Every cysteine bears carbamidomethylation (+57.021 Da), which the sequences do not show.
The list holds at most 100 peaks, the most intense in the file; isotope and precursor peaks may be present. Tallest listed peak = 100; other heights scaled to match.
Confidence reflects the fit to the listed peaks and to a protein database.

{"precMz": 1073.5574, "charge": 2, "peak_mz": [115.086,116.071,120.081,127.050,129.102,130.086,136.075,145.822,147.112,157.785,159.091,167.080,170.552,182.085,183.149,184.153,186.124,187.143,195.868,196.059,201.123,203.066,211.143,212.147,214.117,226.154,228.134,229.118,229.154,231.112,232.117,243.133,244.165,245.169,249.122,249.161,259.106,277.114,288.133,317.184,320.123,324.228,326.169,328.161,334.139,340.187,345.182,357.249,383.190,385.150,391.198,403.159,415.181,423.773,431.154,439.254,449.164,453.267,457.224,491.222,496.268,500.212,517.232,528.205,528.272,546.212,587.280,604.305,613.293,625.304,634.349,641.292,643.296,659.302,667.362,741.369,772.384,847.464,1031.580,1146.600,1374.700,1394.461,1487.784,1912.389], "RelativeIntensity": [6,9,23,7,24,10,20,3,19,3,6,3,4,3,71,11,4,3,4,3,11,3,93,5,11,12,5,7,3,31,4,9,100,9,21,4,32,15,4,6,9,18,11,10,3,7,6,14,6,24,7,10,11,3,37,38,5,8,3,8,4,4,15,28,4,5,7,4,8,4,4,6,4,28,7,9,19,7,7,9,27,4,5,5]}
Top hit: EFGDPLIDLDAINVNYIPK - 99%
Modifications: none
Calculated monoisotopic mass: 2145.0994 Da
Precursor error: +0.4 ppm
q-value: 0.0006
Order not fixed by the main ion series: E1-F2, D8-L9, A11-I12, N13-V14, N15-Y16
Fragment assignments:
120.081,immonium F
129.102,y1-H2O
130.086,y1-NH3
136.075,immonium Y
147.112,y1
183.149,int(PL-CO)
184.153,int(PL-CO)+i
186.124,int(NV-CO)
201.123,int(ID-CO)
211.143,int(PL)
212.147,int(PL)+i
214.117,int(NV)
226.154,y2-H2O
228.134,int(IN)
229.118,int(ID)
244.165,y2
245.169,y2+i
249.122,a2
259.106,b2-H2O
277.114,b2
320.123,int(FGD)
324.228,int(PLI)
326.169,int(DPL)
328.161,int(NVN)
334.139,b3
357.249,y3
383.190,int(GDPL)
391.198,int(NYI)
415.181,int(DLDA)
431.154,b4-H2O
439.254,int(DPLI)
449.164,b4
457.224,int(IDLD)
491.222,int(NVNY)
528.205,b5-H2O
546.212,b5
634.349,y5
641.292,b6-H2O
659.302,b6
667.362,int(PLIDLD)
772.384,b7
847.464,y7
1031.580,y9
1146.600,y10
1374.700,y12
1487.784,y13

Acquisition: Peptides were generated by digestion with trypsin. Spectra were acquired on Q Exactive. Fragment peaks have been charge-reduced to 1+ wherever their charge could be determined.